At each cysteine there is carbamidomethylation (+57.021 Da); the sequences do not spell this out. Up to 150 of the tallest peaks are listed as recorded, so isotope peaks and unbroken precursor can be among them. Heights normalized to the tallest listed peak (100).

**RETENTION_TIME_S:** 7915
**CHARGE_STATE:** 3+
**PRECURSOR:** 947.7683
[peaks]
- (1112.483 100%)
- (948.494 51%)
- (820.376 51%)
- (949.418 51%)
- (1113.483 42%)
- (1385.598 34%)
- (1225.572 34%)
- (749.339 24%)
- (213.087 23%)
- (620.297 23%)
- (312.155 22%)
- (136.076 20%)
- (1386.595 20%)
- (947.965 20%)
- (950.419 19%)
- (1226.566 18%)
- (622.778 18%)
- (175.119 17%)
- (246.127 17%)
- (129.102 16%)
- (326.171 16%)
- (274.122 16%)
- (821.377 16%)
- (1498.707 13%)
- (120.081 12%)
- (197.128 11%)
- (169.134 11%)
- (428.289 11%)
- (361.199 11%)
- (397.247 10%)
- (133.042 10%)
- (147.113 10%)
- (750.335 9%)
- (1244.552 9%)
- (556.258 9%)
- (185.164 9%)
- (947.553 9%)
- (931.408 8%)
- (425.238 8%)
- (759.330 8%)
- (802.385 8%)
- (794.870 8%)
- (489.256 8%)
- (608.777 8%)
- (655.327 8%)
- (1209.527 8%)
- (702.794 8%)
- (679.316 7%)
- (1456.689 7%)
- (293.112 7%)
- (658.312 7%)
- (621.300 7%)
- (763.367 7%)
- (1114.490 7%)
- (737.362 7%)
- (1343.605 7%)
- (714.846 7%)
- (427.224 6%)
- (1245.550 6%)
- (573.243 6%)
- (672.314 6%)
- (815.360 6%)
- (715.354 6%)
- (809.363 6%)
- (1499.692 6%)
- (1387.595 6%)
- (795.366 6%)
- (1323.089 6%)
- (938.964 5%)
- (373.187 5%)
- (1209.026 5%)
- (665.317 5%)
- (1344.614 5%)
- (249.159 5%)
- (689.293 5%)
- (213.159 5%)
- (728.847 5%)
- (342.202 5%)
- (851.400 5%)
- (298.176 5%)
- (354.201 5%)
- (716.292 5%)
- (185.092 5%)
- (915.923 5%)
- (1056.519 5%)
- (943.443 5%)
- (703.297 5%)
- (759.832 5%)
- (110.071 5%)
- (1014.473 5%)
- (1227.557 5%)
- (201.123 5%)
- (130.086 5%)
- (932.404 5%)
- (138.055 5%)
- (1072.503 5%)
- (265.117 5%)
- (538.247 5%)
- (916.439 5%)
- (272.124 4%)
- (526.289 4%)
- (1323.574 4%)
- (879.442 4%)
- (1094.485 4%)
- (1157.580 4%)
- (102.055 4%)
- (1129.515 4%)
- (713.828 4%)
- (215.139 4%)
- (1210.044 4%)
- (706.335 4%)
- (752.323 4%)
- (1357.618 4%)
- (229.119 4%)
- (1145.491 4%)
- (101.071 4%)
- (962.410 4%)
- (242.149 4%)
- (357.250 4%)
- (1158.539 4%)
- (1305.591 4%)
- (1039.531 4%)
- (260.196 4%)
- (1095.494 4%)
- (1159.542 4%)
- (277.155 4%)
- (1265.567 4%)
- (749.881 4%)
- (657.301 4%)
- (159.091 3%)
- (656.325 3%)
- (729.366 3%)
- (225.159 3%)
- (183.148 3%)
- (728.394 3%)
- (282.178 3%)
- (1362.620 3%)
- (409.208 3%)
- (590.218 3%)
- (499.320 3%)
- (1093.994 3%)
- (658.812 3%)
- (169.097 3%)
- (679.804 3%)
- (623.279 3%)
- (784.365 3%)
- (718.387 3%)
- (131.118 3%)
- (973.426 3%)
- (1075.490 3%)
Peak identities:
- 101.07: immonium Q
- 102.06: immonium E
- 133.04: immonium C(cam)
- 136.08: immonium Y
- 159.09: immonium W
- 169.13: a2
- 175.12: y1
- 185.09: internal-PD-CO
- 185.16: internal-VL-CO
- 197.13: b2
- 201.12: internal-DI-CO
- 213.09: internal-PD
- 213.16: internal-VL
- 215.14: internal-IT
- 229.12: internal-DI
- 246.13: internal-LC-CO
- 249.16: internal-IY-CO
- 265.12: internal-YE-CO
- 272.12: internal-GDV
- 274.12: internal-LC
- 277.16: internal-IY
- 293.11: internal-YE
- 312.16: b3
- 326.17: internal-PDI
- 361.20: y2
- 397.25: a4
- 425.24: b4
- 489.26: y3
- 526.29: b5
- 556.26: b10-H2O 2+
- 620.30: y4
- 621.30: y4 isotope
- 622.78: b11 2+
- 623.28: b11 2+ isotope
- 655.33: b6
- 656.33: b6 isotope
- 672.31: b12 2+
- 716.29: internal-PDITEC
- 728.85: b13 2+
- 749.34: y5
- 750.34: y5 isotope
- 815.36: b7
- 820.38: y6
- 821.38: y6 isotope
- 931.41: y7-H2O
- 932.40: y7-H2O isotope
- 943.44: b8
- 949.42: y7
- 950.42: y7 isotope
- 1072.50: b9
- 1093.99: y17 2+
- 1112.48: y8
- 1113.48: y8 isotope
- 1114.49: y8 2nd isotope
- 1129.52: b10
- 1209.03: y19 2+
- 1209.53: y19 2+ isotope
- 1225.57: y9
- 1226.57: y9 isotope
- 1244.55: b11
- 1245.55: b11 isotope
- 1265.57: y20 2+
- 1323.09: y21 2+
- 1343.61: b12
- 1344.61: b12 isotope
- 1362.62: y22-H2O 2+
- 1385.60: y10
- 1386.60: y10 isotope
- 1387.60: y10 2nd isotope
- 1456.69: b13
- 1498.71: y11
Top candidate: VPDITECKEGDVLCIYEAEMQWR
Probability: 0.99
Elemental formula: C122H189N31O41S3; Calculated monoisotopic mass: 2840.2819 Da; Precursor error: +0.4 ppm; Intensity explained: 66%; Order not shown by the fragments: V1-P2

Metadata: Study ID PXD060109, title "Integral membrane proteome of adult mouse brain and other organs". The sample was obtained from Mus musculus. Proteolysis: trypsin.